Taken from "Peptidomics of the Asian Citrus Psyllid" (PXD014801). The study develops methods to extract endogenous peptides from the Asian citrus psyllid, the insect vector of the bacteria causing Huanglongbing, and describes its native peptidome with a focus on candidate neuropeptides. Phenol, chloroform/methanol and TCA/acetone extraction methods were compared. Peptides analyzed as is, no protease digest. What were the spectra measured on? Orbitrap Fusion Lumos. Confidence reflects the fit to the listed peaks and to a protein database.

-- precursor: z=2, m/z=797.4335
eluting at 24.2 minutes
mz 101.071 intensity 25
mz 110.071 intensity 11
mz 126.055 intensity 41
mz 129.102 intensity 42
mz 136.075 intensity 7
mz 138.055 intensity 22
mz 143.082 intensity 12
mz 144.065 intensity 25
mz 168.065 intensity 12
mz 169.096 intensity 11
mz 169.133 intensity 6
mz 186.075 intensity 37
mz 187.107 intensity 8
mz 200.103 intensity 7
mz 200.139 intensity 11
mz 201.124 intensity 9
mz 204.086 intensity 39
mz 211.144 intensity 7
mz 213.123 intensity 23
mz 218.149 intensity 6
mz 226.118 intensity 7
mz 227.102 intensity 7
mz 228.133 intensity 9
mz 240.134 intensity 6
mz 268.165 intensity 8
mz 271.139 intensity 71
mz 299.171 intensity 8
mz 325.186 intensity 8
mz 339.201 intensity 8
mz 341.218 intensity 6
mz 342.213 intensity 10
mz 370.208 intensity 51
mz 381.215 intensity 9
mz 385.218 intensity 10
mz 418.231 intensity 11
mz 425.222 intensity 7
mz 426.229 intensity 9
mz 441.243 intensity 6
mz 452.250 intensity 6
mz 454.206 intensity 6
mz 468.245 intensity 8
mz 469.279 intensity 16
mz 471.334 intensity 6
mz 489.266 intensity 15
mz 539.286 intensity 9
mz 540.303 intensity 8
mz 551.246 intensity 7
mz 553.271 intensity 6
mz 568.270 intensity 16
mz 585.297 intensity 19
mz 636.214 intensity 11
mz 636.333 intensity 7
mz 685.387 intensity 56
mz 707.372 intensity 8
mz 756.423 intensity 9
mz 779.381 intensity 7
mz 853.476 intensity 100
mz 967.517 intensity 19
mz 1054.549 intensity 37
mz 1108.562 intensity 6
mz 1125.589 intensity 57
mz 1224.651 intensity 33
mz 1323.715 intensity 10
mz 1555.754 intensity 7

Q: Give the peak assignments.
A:
  218.15 y2 +AK
  418.23 y4 +AE
  489.27 y5 +A
  685.39 y7 +PV
  756.42 y8 +A
  853.48 y9 +P
  967.52 y10 +N
  1054.55 y11 +S
  1125.59 y12 +A
  1224.65 y13 +V
  1323.72 y14 +V
  143.08 b2 +AA
  271.14 b3 +Q
  370.21 b4 +V
  469.28 b5 +V
  129.10 y1-18
  200.14 y2-18
  201.12 y2-17
  1108.56 y12-17
  452.25 b5-17
  342.21 a4
  169.10 PA internal
  200.10 AQ internal
  228.13 QV internal
  268.17 APV internal
  299.17 AQV internal
  339.20 APVA internal
  468.25 PVAAE internal
  101.07 imm(Q)

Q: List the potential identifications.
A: AAQVVASNPAPVAAEAK
Posterior probability: 0.99

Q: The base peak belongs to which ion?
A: m/z: 853.476 | Ion: y9 | Description: the last 9 residues (PAPVAAEAK), charge 1+

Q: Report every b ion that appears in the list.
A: b2, b3, b4 and b5.